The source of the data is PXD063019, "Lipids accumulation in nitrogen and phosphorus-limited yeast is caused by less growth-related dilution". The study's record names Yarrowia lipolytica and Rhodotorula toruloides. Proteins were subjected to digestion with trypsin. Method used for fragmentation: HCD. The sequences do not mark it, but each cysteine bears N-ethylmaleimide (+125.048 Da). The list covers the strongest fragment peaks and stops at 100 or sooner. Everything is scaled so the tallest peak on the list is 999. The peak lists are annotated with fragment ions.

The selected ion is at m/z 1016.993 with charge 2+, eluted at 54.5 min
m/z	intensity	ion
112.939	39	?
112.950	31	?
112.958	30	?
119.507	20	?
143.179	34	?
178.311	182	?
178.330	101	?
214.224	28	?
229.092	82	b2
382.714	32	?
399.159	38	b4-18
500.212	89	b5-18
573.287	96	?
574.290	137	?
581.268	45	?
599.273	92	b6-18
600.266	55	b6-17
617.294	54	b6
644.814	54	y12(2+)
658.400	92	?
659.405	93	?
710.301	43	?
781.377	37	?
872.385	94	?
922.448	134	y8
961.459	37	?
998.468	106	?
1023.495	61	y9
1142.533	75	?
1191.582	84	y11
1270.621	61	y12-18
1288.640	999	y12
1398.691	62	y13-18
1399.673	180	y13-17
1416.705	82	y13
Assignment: NNTSTVQPPATPTTDVFDK
Chance of being right: 90%
Modified residues: none
Molecular formula: C87H137N23O33
Explained intensity: 61%
Backbone bonds with an ion: 6 of 18
Precursor neutral mass: 2031.971 Da